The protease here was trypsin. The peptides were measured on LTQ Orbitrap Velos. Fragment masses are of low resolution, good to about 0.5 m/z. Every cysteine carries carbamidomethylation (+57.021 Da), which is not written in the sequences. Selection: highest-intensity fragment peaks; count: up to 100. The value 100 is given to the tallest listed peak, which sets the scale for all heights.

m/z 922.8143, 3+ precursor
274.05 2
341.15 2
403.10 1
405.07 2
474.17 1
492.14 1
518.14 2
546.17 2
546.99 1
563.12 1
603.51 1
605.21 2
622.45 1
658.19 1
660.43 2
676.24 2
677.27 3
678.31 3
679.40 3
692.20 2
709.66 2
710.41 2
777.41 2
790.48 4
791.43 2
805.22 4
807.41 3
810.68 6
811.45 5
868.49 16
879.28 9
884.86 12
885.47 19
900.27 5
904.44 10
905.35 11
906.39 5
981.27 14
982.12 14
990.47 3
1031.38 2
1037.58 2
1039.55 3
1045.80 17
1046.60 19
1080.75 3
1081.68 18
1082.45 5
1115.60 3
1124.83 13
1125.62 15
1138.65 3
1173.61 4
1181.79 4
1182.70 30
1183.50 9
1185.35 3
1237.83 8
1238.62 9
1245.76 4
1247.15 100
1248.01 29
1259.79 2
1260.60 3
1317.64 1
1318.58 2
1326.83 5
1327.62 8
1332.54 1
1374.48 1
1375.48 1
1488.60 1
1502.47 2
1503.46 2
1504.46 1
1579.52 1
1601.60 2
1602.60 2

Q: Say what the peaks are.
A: 660.43 = y11^2+, 868.49 = y15^2+, 981.27 = y17^2+, 1045.80 = y18^2+, 1125.62 = y20^2+, 1182.70 = y21^2+, 1247.15 = y22^2+, 885.47 = y23^3+, 518.14 = b4, 676.24 = b6, 805.22 = b7, 1031.38 = b9, 1173.61 = y21-H2O^2+, 879.28 = y23-H2O^3+, 900.27 = b8-H2O, 1081.68 = b19^2+ or y19^2+, 1238.62 = y22-NH3^2+ or y22-H2O^2+

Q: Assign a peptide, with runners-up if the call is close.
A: ICEDSAEILDSDVLDR[Label:13C(6)]PLNIMIPK[Label:2H(4)]
Match confidence: almost certain

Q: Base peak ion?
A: You are looking at y22^2+ at m/z 1247.15, which corresponds to the last 22 residues (EDSAEILDSDVLDRPLNIMIPK), charge 2+.

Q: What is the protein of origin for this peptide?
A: Transportin-1 (TNPO1, Q92973), residues 163 to 186.

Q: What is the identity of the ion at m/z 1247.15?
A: It is y22^2+ at m/z 1247.15: the last 22 residues (EDSAEILDSDVLDRPLNIMIPK), charge 2+.